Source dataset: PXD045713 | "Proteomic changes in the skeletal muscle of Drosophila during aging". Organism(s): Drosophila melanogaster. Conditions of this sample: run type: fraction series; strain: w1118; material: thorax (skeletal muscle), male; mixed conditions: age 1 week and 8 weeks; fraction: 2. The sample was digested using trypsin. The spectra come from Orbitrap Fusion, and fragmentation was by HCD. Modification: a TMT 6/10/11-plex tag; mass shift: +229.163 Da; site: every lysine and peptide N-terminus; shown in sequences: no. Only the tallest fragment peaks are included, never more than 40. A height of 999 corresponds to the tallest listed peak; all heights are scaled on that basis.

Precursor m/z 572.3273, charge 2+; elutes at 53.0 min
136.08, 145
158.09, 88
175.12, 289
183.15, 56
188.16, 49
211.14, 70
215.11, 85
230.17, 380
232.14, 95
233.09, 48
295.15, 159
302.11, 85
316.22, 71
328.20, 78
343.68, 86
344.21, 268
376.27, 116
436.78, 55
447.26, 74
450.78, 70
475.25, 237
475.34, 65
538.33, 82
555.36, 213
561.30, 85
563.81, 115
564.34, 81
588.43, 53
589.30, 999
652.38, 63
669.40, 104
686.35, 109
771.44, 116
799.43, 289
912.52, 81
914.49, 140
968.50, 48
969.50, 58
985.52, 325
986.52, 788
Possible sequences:
1. NMNPLLGR: 0.99
Formula: C46[13C]4H87N14[15N]O13S
Share of listed intensity explained: 63%
Backbone bonds with an ion: 7 of 7
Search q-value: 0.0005
Protein match: Sideroflexin-1-3 (Sfxn1-3, Q9VN13)
Position in protein: 170-177
Protein's organism: Drosophila melanogaster
Neutral mass: 1142.640 Da
Order taken from the database: none
Annotation:
158.09  y1-NH3
175.12  y1
183.15  internal PL-CO
211.14  internal PL
215.11  y2-NH3
230.17  tag ion
232.14  y2
316.22  a1
328.20  y3-NH3
344.21  b1
447.26  a2
475.25  b2
538.33  y5-NH3
555.36  y5
561.30  a3
563.81  parent-NH3 2+
589.30  b3
652.38  y6-NH3
669.40  y6
686.35  b4
771.44  a5
799.43  b5
912.52  b6